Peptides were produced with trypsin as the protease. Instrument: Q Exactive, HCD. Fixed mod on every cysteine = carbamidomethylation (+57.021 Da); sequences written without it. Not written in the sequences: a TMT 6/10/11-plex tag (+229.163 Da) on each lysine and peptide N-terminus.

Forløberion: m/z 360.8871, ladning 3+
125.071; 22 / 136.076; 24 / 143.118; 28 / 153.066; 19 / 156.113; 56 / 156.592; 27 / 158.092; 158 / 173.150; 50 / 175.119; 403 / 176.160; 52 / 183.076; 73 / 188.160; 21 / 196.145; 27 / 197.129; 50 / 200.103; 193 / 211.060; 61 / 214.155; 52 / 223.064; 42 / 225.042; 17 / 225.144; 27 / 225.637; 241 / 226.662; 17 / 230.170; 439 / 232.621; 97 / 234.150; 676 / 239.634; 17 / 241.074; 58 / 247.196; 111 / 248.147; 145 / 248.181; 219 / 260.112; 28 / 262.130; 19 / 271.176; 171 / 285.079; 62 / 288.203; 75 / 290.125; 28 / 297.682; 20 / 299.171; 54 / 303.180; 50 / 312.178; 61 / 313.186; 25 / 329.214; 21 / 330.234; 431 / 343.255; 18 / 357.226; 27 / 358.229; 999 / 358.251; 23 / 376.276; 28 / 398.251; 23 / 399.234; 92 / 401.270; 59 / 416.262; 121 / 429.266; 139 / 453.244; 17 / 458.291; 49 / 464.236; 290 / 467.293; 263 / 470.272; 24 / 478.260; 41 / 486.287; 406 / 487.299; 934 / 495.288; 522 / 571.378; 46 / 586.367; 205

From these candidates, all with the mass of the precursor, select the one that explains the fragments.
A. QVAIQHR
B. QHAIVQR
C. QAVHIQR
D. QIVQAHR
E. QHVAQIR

E.

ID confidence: 0.99
Peak identities: 358.229 b1 | 487.299 y4 | 495.288 b2 | 230.170 intact tag | 330.234 a1 | 175.119 y1 | 467.293 a2 | 586.367 y5 | 200.103 internal-AQ | 271.176 y2-NH3 | 158.092 y1-NH3 | 248.147 b2²⁺ | 416.262 y3 | 399.234 y3-NH3 | 288.203 y2 | 299.171 internal-VAQ | 478.260 b2-NH3 | 313.186 internal-AQI | 470.272 y4-NH3 | 398.251 y3-H2O | 297.682 b3²⁺ | 239.634 b2-NH3²⁺